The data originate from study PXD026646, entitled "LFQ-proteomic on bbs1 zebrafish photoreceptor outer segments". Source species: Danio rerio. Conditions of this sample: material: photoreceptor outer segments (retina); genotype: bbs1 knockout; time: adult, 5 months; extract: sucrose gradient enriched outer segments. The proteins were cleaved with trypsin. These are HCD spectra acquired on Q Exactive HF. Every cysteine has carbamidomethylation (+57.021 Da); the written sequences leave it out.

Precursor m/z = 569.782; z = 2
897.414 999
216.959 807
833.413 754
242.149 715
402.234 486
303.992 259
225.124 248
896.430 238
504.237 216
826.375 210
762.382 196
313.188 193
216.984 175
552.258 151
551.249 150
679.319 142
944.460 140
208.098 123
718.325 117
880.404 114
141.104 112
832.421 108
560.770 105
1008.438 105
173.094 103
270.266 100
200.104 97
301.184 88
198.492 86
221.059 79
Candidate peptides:
1) IQAFQEQM[Oxidation]K (confident)
Modifications: oxidation on M8
Bonds covered: 3 of 8
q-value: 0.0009
Measured neutral mass: 1137.549 Da
Marked peaks:
ion	m/z
y4	551.249
y6	826.375
y7	897.414
b2	242.149
b3	313.188
y6-CH4SO	762.382
y7-CH4SO	833.413
y8-NH3	1008.438
y8-H2O^2	504.237
b2-NH3	225.124
precursor-H2O^2	560.770
internal QA	200.104